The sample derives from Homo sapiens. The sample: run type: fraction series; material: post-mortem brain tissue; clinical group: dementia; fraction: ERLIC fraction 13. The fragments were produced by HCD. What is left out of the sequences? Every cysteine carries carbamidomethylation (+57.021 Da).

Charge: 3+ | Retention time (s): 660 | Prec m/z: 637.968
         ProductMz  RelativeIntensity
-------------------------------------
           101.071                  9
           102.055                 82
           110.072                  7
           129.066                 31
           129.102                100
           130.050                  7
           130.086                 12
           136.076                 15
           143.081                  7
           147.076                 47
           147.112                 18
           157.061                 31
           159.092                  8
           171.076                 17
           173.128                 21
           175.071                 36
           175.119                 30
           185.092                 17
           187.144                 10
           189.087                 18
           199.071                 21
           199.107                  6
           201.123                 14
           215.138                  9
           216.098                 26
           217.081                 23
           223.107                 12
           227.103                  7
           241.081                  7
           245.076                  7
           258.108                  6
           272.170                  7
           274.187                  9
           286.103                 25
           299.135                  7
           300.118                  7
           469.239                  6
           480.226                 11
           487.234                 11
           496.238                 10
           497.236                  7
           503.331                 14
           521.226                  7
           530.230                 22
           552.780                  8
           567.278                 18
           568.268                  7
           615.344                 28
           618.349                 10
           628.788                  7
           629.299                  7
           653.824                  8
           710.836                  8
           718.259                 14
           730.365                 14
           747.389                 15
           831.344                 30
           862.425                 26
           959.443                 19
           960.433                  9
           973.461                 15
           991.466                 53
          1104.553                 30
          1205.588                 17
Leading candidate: SSESTNTTIEDEDTKVR (prob. 90%)
Calculated mass: 1910.8705 Da
From protein: Calcium/calmodulin-dependent protein kinase type II subunit alpha (CAMK2A, Q9UQM7)
Organism: Homo sapiens
Measured neutral mass: 1910.882 Da
Fragment ions: {"102.055": "Imm-E", "991.466": "y8", "147.076": "a2", "175.071": "b2", "157.061": "b2-H2O", "1104.553": "y9", "175.119": "y1", "862.425": "y7", "286.103": "b3-H2O", "1205.588": "y10", "747.389": "y6", "973.461": "y8-H2O", "503.331": "y4", "730.365": "y6-NH3", "487.234": "y8-H2O^2", "496.238": "y8^2", "618.349": "y5", "274.187": "y2", "653.824": "y11^2", "552.780": "y9^2"}